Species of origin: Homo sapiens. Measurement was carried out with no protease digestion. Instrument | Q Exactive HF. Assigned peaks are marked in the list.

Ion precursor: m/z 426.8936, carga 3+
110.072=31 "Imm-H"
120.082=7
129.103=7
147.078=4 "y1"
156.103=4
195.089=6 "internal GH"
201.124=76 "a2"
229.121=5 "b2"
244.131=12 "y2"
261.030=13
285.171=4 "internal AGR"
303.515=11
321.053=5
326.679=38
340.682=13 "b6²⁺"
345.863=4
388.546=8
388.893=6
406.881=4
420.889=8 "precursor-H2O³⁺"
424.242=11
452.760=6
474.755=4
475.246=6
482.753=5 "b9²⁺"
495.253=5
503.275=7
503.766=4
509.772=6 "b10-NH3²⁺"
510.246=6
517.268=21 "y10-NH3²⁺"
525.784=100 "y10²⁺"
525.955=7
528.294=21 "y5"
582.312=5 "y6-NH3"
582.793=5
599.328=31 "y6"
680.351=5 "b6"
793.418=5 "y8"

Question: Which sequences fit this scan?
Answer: DITRGHAGRAPQ [99%]

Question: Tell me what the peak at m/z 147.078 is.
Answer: Peak at m/z 147.078, assigned y1: the last residue (Q), charge 1+.

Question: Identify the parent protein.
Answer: Protein PRRC1 (PRRC1, Q96M27), residues 140 to 151.

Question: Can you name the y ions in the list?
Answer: y1, y2, y5, y6, y8 and y10.